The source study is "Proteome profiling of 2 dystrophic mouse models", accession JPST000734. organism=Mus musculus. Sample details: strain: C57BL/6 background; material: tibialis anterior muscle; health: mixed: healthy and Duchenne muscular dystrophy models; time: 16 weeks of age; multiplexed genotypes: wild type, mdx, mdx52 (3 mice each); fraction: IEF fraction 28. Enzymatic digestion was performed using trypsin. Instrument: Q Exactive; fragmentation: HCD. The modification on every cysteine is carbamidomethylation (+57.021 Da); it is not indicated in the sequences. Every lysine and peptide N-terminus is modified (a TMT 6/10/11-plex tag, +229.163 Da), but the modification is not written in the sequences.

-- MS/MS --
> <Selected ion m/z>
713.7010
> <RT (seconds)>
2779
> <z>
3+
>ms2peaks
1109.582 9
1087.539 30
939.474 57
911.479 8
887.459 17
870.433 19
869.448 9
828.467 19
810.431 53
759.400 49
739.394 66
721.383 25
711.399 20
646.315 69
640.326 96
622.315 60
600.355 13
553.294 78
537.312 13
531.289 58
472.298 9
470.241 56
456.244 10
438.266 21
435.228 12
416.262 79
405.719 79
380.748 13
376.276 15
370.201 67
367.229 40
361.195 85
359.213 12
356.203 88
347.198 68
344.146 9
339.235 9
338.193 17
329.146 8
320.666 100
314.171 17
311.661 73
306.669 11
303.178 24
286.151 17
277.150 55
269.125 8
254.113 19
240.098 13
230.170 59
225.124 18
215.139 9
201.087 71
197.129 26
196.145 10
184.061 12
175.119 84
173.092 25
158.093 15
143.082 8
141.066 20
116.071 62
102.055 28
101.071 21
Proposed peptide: HADTVAELGEQIDN[Deamidated]LQR
Probability correct: 0.99
PTMs: deamidation on N14
Molecular formula: C87[13C]4H148N25[15N]O33
Error: +0.2 ppm
Matched intensity: 35%
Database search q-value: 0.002
Source protein: Myosin, heavy polypeptide 13, skeletal muscle (Myh13, B1AR69)
Species: Mus musculus
Peak assignments: 175.12 -> y(1); 303.18 -> y(2); 416.26 -> y(3); 531.29 -> y(4); 646.32 -> y(5); 759.40 -> y(6); 887.46 -> y(7); 367.23 -> b(1); 438.27 -> b(2); 553.29 -> b(3); 277.15 -> b(3)++; 158.09 -> y(1)-NH3; 286.15 -> y(2)-NH3; 869.45 -> y(7)-H2O; 870.43 -> y(7)-NH3; 435.23 -> y(7)-H2O++; 339.24 -> a(1); 314.17 -> int AEL; 344.15 -> int IDN[Deamidated]; 101.07 -> immonium Q; 102.06 -> immonium E; 230.17 -> intact tag